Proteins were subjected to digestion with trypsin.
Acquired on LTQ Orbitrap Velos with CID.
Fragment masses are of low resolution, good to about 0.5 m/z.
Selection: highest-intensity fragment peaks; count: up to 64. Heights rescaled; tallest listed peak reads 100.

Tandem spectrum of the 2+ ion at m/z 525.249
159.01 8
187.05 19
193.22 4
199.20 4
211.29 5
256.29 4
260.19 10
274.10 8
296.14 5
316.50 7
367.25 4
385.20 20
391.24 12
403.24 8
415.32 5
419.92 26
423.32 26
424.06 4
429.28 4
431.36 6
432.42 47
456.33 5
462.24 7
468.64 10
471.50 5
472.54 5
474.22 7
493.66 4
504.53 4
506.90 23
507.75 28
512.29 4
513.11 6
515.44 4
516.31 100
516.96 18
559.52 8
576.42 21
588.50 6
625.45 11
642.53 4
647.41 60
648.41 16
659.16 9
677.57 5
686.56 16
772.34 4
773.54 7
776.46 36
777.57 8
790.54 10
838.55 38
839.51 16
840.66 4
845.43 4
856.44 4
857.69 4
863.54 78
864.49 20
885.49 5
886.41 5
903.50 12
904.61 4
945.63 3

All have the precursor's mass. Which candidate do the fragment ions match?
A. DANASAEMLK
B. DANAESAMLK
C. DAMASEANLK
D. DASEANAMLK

DASEANAMLK (D).

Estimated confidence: high, 99%
Ions assigned: precursor-H2O²⁺ = 516.31; y8 = 863.54; y6 = 647.41; y8²⁺ = 432.42; y7 = 776.46; y5 = 576.42; y8 iso1 = 864.49; b4-H2O = 385.20; b2 = 187.05; y6 iso1 = 648.41; y3 = 391.24; b9 = 903.50; b8 = 790.54; y2 = 260.19; b7 = 659.16; b3 = 274.10; y7 iso1 = 777.57; a2 = 159.01; b4 = 403.24; y4 = 462.24; b5 = 474.22; b9-H2O = 885.49; b5-H2O = 456.33; b3-H2O = 256.29; y8-H2O = 845.43; b8-H2O = 772.34; b9 iso1 = 904.61